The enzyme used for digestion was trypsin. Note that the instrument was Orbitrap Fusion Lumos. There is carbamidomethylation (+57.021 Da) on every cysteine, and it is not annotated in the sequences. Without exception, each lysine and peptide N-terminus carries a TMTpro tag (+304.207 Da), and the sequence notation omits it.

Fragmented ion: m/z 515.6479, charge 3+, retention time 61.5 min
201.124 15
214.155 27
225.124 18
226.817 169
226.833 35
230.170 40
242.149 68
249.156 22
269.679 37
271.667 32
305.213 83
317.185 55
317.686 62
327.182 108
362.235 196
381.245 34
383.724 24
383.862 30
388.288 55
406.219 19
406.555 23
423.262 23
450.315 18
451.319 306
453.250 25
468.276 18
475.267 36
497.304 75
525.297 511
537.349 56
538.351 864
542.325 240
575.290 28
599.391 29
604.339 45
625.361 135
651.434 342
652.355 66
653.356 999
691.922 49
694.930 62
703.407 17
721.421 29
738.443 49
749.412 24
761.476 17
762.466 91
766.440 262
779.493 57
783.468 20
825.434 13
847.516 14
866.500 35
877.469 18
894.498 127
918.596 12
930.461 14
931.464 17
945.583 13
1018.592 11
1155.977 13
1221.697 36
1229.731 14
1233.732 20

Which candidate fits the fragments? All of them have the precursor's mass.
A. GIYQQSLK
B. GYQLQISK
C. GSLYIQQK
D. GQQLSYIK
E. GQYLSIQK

B = GYQLQISK.

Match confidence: secure, 99%
Peak identities:
internal-IS 201.124
internal-QL-CO 214.155
internal-QL 242.149
y2++ 269.679
cleaved tag 305.213
b1 362.235
y4-H2O++ 381.245
y1 451.319
a2 497.304
b2 525.297
y2 538.351
a3 625.361
y3 651.434
b3 653.356
a4 738.443
b4-NH3 749.412
y4-H2O 761.476
y4-NH3 762.466
b4 766.440
y4 779.493
a5 866.500
b5-NH3 877.469
b5 894.498